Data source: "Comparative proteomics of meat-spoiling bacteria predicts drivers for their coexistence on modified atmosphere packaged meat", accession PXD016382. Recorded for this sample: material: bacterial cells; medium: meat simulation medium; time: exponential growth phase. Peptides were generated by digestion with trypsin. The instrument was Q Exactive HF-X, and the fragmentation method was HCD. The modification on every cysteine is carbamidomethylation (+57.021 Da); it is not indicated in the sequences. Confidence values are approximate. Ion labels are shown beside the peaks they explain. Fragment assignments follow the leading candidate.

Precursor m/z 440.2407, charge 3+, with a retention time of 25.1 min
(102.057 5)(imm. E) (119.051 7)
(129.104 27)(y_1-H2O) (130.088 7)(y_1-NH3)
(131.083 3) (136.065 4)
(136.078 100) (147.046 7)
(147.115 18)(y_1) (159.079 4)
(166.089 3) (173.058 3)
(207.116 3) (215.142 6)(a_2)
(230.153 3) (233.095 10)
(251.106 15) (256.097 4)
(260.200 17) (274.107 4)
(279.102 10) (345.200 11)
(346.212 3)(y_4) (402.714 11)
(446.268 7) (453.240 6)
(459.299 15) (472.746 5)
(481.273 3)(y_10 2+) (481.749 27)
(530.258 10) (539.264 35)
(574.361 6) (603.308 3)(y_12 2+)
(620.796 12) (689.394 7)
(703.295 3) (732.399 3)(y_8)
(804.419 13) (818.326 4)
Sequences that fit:
#1 LEDTKDTAVAGAK - 85%
#2 LKDEDQSDKIK - 10%
Modifications: none | Elemental formula: C55H95N15O22 | Precursor mass error: +17.2 ppm | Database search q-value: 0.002 | Neutral mass: 1317.700 Da